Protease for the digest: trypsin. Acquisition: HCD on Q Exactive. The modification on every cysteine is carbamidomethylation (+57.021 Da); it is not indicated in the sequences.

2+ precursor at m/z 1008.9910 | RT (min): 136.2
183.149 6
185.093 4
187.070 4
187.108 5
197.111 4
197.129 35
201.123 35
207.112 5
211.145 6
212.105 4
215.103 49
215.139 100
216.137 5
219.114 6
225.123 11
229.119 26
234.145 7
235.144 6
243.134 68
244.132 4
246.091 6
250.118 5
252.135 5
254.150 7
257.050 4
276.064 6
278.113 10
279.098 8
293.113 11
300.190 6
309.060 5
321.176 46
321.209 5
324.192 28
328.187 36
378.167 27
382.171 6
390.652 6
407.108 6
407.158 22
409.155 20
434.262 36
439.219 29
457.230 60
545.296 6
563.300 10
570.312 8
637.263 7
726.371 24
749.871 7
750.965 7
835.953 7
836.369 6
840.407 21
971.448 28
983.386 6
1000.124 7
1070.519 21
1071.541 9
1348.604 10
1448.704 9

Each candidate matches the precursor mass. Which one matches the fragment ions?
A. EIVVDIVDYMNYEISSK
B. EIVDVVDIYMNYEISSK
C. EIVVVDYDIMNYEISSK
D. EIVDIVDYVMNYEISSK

EIVDIVDYVMNYEISSK, listed as D. Looking at matched b and y ions, we get 9 for A, 9 for B, 8 for C and 12 for D.

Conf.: 0.90
Assigned peaks:
int VD-CO: 187.108
int IS: 201.123
int VD: 215.103
a2: 215.139
y2-H2O: 216.137
b2-H2O: 225.123
int DI: 229.119
y2: 234.145
b2: 243.134
int MN: 246.091
int NY-CO: 250.118
int NY: 278.113
int DY: 279.098
int YE: 293.113
y3: 321.176
b3-H2O: 324.192
int IVD: 328.187
int VDY: 378.167
int NYE: 407.158
int MNY: 409.155
y4: 434.262
b4-H2O: 439.219
b4: 457.230
y5-H2O: 545.296
y5: 563.300
b5: 570.312
y6: 726.371
y7: 840.407
y8: 971.448
y9: 1070.519
y11: 1348.604